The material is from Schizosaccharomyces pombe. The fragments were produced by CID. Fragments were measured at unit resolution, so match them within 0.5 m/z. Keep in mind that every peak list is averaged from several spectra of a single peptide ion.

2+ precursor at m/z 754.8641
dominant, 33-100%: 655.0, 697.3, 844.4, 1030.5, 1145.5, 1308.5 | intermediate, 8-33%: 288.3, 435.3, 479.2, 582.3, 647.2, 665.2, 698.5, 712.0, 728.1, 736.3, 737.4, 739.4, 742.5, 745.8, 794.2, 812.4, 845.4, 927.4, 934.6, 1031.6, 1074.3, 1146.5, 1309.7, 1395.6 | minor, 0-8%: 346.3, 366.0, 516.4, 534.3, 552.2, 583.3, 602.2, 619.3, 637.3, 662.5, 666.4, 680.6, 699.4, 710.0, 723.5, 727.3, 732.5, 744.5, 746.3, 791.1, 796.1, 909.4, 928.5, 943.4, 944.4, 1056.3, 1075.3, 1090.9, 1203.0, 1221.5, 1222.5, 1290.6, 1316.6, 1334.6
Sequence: ISYDWFDFFLR
Assignment confidence: 99%
Could also be: -
Mods: none; Formula: C76H97N15O18; Species: Schizosaccharomyces pombe; Residues whose order the peaks leave open: none
Matched peaks: 844.4: y_6+, 1030.5: y_7+, 697.3: y_5+, 1145.5: y_8+, 655.0: y_9++, 1308.5: y_9+, 582.3: y_4+, 435.3: y_3+, 745.8: precursor-H2O++, 845.4: y_6+ isotope, 1031.6: y_7+ isotope, 647.2: b_5-H2O+, 1309.7: y_9+ isotope, 665.2: b_5+, 927.4: b_7+, 1074.3: b_8+, 288.3: y_2+, 1146.5: y_8+ isotope, 479.2: b_4+, 1395.6: y_10+, 812.4: b_6+, 1316.6: b_10-H2O+, 1075.3: b_8+ isotope, 1221.5: b_9+, 583.3: y_4+ isotope, 637.3: a_5+, 928.5: b_7+ isotope, 1334.6: b_10+, 909.4: b_7-H2O+, 1222.5: b_9+ isotope, 1290.6: y_9-H2O+